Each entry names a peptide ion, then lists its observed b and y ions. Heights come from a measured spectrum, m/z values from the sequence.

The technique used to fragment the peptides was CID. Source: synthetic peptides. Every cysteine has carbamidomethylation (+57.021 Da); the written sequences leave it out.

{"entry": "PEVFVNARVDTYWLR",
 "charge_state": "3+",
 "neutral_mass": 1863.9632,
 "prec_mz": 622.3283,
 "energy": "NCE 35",
 "peak_mz": [227.103,326.171,457.248,473.239,474.282,564.296,590.317,647.339,696.873,738.393,770.407,819.941,884.462],
 "intensity": [0.080,0.040,0.010,0.020,0.010,0.050,0.020,0.080,0.150,0.060,0.300,1.000,0.300],
 "label": ["b2","b3","b8^2+","b4","y3","b10^2+","y9^2+","y10^2+","y11^2+","y5","y12^2+","y13^2+","y14^2+"]}

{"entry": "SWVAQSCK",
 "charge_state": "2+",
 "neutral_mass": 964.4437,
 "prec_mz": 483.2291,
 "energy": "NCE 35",
 "peak_mz": [274.119,307.143,346.673,373.187,394.175,439.713,444.224,522.234,572.283,593.271,659.315,692.340,819.345],
 "intensity": [0.660,0.020,0.010,0.250,0.130,0.020,0.090,0.130,0.040,0.580,0.020,1.000,0.040],
 "label": ["b2","y2","y6^2+","b3","y3","y7^2+","b4","y4","b5","y5","b6","y6","b7"]}

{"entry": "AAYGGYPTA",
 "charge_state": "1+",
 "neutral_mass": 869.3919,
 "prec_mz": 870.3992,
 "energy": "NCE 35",
 "peak_mz": [288.155,420.188,451.219,508.240,565.262,583.251,680.304,728.325,781.352],
 "intensity": [0.080,0.150,0.040,0.010,0.190,1.000,0.050,0.170,0.130],
 "label": ["y3","b5","y4","y5","y6","b6","b7","y7","b8"]}

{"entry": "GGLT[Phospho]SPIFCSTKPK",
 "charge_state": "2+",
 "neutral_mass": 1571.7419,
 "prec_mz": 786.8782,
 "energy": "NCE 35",
 "peak_mz": [228.134,244.166,372.261,409.148,434.223,473.308,490.765,496.180,539.292,560.340,582.808,593.233,665.299,673.315,706.317,713.825,720.371,758.367,853.386,867.439,980.523,1013.416,1077.576,1100.448,1164.608,1201.496,1329.591,1345.622,1426.644],
 "intensity": [0.020,0.260,0.160,0.520,0.020,0.090,0.060,0.110,0.070,0.360,0.530,0.130,0.090,0.200,0.180,0.210,0.690,0.220,0.080,0.520,0.140,0.020,1.000,0.100,0.540,0.010,0.450,0.010,0.030],
 "label": ["b3","y2","y3","b4","y7^2+","y4","y8^2+","b5","y9^2+","y5","y10^2+","b6","b12^2+","y11^2+","b7","b13^2+","y6","y13^2+","b8","y7","y8","b9","y9","b10","y10","b11","b12","y11","b13"]}

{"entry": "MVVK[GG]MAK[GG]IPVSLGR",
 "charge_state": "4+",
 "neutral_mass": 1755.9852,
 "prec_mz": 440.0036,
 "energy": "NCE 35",
 "peak_mz": [173.116,216.632,231.116,232.140,286.665,314.692,328.538,330.185,339.518,345.224,352.185,371.235,377.212,387.704,395.897,409.563,432.257,471.597,476.610,492.303,508.773,509.633,527.822,531.325,542.656,565.315,572.322,593.342,613.841,628.378,663.375,703.363,706.891,741.462,774.400],
 "intensity": [0.070,0.140,0.240,0.300,0.080,0.400,0.020,0.070,0.010,0.210,0.120,0.060,0.120,0.150,0.040,0.120,1.000,0.250,0.060,0.340,0.040,0.780,0.270,0.070,0.190,0.250,0.030,0.320,0.110,0.200,0.250,0.020,0.070,0.010,0.020],
 "label": ["y3^2+","y4^2+","b2","y2","b4^2+","y6^2+","y8^3+","b3","b7^3+","y3","b5^2+","y7^2+","b8^3+","b6^2+","y10^3+","b9^3+","y4","b11^3+","y11^3+","y8^2+","b7^2+","y12^3+","y9^2+","y5","y13^3+","b8^2+","b4","y10^2+","b9^2+","y6","b10^2+","b5","b11^2+","y7","b6"]}

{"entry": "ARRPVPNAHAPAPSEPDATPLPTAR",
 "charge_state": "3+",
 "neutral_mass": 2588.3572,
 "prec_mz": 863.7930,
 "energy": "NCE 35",
 "peak_mz": [384.247,396.235,431.754,444.257,500.283,535.802,580.368,584.328,619.847,654.393,668.373,676.346,677.421,711.889,755.441,760.391,776.411,791.464,795.910,824.937,826.478,882.450,899.958,917.969,941.505,956.979,968.493,999.560,1005.506,1017.019,1038.558,1070.597,1073.561,1103.566,1167.649,1172.611,1181.617,1208.130,1238.687,1254.632,1351.685,1422.722,1519.775,1590.812],
 "intensity": [0.040,0.030,0.020,0.030,0.090,0.090,0.020,0.030,0.070,0.130,0.020,0.060,0.030,0.030,0.070,0.030,0.710,0.050,0.040,0.020,0.700,1.000,0.020,0.030,0.020,0.010,0.020,0.030,0.040,0.020,0.540,0.060,0.180,0.060,0.040,0.040,0.060,0.100,0.010,0.030,0.140,0.020,0.200,0.030],
 "label": ["b3","b7^2+","b8^2+","y4","b9^2+","b10^2+","b5","b11^2+","b12^2+","y6","b13^2+","y13^2+","b6","b14^2+","y7","y15^2+","b15^2+","b7","y16^2+","b16^2+","y8","b17^2+","y18^2+","b18^2+","y9","y19^2+","b19^2+","b9","y20^2+","b20^2+","y10","b10","b21^2+","y22^2+","b11","b23^2+","y23^2+","b24^2+","b12","y12","y13","y14","y15","y16"]}

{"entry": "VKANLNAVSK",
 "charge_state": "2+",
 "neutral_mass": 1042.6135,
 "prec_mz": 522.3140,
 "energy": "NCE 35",
 "peak_mz": [228.171,234.145,299.208,333.213,404.250,413.251,472.780,631.377,711.415,745.420,810.483,816.457,897.515],
 "intensity": [0.160,0.060,0.030,0.030,0.030,0.010,0.380,0.050,0.020,0.170,0.100,1.000,0.050],
 "label": ["b2","y2","b3","y3","y4","b4","y9^2+","y6","b7","y7","b8","y8","b9"]}

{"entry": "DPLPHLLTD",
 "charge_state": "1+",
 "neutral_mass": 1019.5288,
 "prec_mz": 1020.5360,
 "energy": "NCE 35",
 "peak_mz": [348.177,461.261,560.283,598.320,673.367,695.372,786.451,808.456,887.499,905.509],
 "intensity": [0.010,0.030,0.020,0.020,0.130,0.370,0.220,0.050,0.180,1.000],
 "label": ["y3","y4","b5","y5","b6","y6","b7","y7","b8","y8"]}

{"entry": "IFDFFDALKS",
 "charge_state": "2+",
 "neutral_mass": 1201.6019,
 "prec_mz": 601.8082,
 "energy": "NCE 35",
 "peak_mz": [234.145,261.160,347.229,376.187,414.219,418.266,471.732,523.255,533.293,545.266,549.287,670.324,680.361,785.350,827.430,856.388,942.457,969.472,1089.525,1097.567],
 "intensity": [0.150,0.210,0.030,0.160,0.010,0.050,0.020,0.080,0.110,0.060,0.500,0.100,0.180,0.120,0.190,0.110,1.000,0.810,0.110,0.050],
 "label": ["y2","b2","y3","b3","y7^2+","y4","y8^2+","b4","y5","y9^2+","b9^2+","b5","y6","b6","y7","b7","y8","b8","y9","b9"]}

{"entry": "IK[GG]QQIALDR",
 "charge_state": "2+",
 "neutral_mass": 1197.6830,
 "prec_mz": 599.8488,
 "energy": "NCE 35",
 "peak_mz": [175.119,290.146,356.229,358.208,398.737,403.230,474.267,484.288,543.307,587.351,612.346,715.410,725.430,796.468,843.468,909.552,1024.579,1085.606],
 "intensity": [0.060,0.180,0.200,0.030,0.010,0.200,0.630,0.200,0.590,0.230,0.080,0.270,0.260,0.120,1.000,0.160,0.100,0.010],
 "label": ["y1","y2","b2","y6^2+","b6^2+","y3","y4","b3","y8^2+","y5","b4","y6","b5","b6","y7","b7","b8","y8"]}

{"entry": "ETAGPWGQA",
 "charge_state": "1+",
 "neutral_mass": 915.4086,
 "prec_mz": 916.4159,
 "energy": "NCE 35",
 "peak_mz": [302.135,359.156,456.209,461.214,558.267,615.289,642.288,686.326,699.310,787.373,827.368],
 "intensity": [0.028,0.028,0.014,0.028,0.578,1.000,0.197,0.605,0.225,0.014,0.803],
 "label": ["b3","b4","b5","y4","y5","y6","b6","y7","b7","y8","b8"]}

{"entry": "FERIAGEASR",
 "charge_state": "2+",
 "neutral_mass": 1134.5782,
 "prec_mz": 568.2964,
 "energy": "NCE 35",
 "peak_mz": [175.119,262.151,277.118,333.188,402.206,430.241,433.219,437.725,462.231,481.241,494.762,519.252,546.303,590.289,617.341,674.362,703.373,803.405,874.442,961.474],
 "intensity": [0.090,0.030,0.080,0.380,0.010,1.000,0.210,0.020,0.040,0.010,0.050,0.250,0.120,0.440,0.100,0.080,0.550,0.600,0.170,0.180],
 "label": ["y1","y2","b2","y3","b7^2+","y8^2+","b3","b8^2+","y4","b9^2+","y9^2+","y5","b4","y6","b5","b6","y7","b7","b8","b9"]}

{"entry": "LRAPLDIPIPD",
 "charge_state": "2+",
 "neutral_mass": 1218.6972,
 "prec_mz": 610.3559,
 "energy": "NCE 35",
 "peak_mz": [231.098,438.769,441.234,495.311,543.837,551.366,554.318,666.393,779.477,876.530,989.614],
 "intensity": [0.640,0.080,0.170,0.130,0.050,0.020,0.050,0.050,0.350,0.020,1.000],
 "label": ["y2","b8^2+","y4","b9^2+","b10^2+","b5","y5","b6","b7","b8","b9"]}

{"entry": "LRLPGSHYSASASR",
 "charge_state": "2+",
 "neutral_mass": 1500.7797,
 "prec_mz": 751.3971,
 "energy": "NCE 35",
 "peak_mz": [270.192,333.188,381.224,383.277,420.220,439.709,462.756,480.329,483.225,491.257,506.272,511.736,537.351,541.791,560.263,578.289,585.307,616.805,620.825,624.383,664.341,694.855,741.353,761.442,878.411,924.505,965.444,1011.537,1022.465,1082.574,1119.518,1169.606,1232.602,1240.643,1327.675],
 "intensity": [0.234,0.047,0.062,0.188,0.078,0.047,0.094,0.016,0.062,0.109,0.109,0.031,0.078,0.062,0.516,0.250,0.094,0.281,0.109,0.078,0.688,0.094,0.875,0.125,0.188,0.141,0.125,0.047,0.125,0.109,1.000,0.047,0.531,0.062,0.203],
 "label": ["b2","y3","b7^2+","b3","y4","y8^2+","b8^2+","b4","y9^2+","y5","b9^2+","y10^2+","b5","b10^2+","y11^2+","y6","b11^2+","y12^2+","b12^2+","b6","b13^2+","y13^2+","y7","b7","y8","b8","y9","b9","y10","b10","y11","b11","y12","b12","b13"]}